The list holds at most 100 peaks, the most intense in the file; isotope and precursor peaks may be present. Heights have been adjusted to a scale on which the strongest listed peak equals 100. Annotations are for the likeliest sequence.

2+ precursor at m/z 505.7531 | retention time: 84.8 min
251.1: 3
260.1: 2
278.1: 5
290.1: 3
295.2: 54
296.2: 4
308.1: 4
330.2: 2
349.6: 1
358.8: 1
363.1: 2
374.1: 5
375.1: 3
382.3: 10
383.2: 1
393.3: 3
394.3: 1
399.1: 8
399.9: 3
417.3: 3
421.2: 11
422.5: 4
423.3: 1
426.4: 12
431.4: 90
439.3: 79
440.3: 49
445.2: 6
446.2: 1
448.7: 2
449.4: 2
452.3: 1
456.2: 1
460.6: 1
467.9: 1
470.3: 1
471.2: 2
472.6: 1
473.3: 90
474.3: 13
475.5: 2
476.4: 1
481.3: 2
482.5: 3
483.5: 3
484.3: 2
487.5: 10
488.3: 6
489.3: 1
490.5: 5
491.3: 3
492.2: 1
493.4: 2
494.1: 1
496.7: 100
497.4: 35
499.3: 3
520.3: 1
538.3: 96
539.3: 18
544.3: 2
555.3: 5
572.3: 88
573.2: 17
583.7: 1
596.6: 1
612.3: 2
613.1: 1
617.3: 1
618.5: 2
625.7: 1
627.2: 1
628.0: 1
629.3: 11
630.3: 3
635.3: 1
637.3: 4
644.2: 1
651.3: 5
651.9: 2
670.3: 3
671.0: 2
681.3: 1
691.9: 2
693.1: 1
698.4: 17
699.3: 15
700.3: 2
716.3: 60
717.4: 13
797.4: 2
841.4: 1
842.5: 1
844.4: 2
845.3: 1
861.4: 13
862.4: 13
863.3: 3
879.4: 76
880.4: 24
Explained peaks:
y2 +YL	295.2
y3 +S	382.3
y4 +G	439.3
y5 +V	538.3
y6 +V	637.3
b2 +C[Carbamidomethyl]V	260.1
b3 +N	374.1
b4 +V	473.3
b5 +V	572.3
b6 +G	629.3
b7 +S	716.3
b8 +Y	879.4
y4-H2O	421.2
b5-NH3	555.3
b6-NH3	612.3
b7-H2O	698.4
b8-H2O	861.4
b8-NH3	862.4
a4	445.2
a5	544.3
precursor-H2O++	496.7
y3 isotope	383.2
b4 isotope	474.3
y5 isotope	539.3
b5 isotope	573.2
b6 isotope	630.3
b7 isotope	717.4
b8-NH3 isotope	863.3
b8 isotope	880.4
Top hit: C[Carbamidomethyl]VNVVGSYL [very high, 99%]
Formula: C44H71N11O14S | Calculated monoisotopic mass: 1009.4903 Da | Explained intensity: 70% | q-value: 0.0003 | Species: Homo sapiens | Termini: one end was not made by the enzyme | Order not fixed by the main ion series: C1-V2

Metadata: The sample under study is from Homo sapiens. Sample conditions: method: Orbitrap Fusion Lumos, chymotrypsin digest, CID. Peptides were produced with chymotrypsin as the protease. Fragmentation used: CID. Fragments were measured at unit resolution, so match them within 0.5 m/z.